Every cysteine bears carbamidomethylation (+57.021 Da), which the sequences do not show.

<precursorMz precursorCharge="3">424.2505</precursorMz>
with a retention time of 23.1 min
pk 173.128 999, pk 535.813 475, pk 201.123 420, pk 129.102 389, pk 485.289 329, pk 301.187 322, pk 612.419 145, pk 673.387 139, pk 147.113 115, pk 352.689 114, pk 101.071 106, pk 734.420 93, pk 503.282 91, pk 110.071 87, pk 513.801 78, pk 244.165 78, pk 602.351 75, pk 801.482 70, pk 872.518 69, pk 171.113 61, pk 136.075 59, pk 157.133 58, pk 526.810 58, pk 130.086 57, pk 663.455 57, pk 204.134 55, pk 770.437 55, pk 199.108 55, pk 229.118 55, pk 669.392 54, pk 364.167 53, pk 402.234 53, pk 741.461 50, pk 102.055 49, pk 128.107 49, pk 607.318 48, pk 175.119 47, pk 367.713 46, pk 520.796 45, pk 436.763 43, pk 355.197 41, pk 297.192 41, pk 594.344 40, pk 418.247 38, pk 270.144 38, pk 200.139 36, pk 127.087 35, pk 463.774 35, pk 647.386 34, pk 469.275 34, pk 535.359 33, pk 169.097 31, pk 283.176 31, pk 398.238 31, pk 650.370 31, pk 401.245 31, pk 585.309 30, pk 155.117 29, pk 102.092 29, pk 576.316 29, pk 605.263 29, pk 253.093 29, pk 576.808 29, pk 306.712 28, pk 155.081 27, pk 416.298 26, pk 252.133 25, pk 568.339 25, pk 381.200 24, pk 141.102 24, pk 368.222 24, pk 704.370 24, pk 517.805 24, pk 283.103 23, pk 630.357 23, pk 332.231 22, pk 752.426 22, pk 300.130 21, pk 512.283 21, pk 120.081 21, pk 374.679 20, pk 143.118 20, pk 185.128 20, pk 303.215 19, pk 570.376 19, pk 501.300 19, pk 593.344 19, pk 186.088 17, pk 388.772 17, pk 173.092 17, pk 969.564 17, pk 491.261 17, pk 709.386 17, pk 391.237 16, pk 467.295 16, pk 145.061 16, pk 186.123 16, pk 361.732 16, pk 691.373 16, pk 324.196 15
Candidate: TVTPAKAVTTPGK
Certainty: 0.99
PTMs: none | Monoisotopic mass: 1269.7293 Da | Error: +0.3 ppm | Intensity explained: 64% | Bond coverage: 11 of 12 | From protein: Nucleolin (NCL, P19338) | Location: 97-109 | Precursor neutral mass: 1269.730 Da | Order not shown by the fragments: T1-V2
Interpreted peaks:
internal PG-CO: 127.087
y1-H2O: 129.102
y1-NH3: 130.086
internal PA-CO: 141.102
internal AV-CO: 143.118
y1: 147.113
internal PG: 155.081
internal PA: 169.097
internal AV: 171.113
a2: 173.128
y2-H2O: 186.123
internal TP: 199.108
internal AK: 200.139
b2: 201.123
y2: 204.134
internal TPA-H2O: 252.133
internal TPA: 270.144
y3-H2O: 283.176
internal PAK: 297.192
y3: 301.187
internal TPAK: 398.238
y8^2+: 401.245
y4: 402.234
precursor-H2O^3+: 418.247
y9^2+: 436.763
internal PAKAV: 467.295
y10^2+: 485.289
y5: 503.282
y11-H2O^2+: 526.810
y11^2+: 535.813
y6: 602.351
b7: 669.392
y7: 673.387
y8: 801.482
y9: 872.518
y10: 969.564

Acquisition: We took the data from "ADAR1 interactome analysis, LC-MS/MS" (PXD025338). Sample: Homo sapiens. Sample conditions: strain: HEK-293T; material: cells. Cleaved with trypsin. These are HCD spectra acquired on Q Exactive.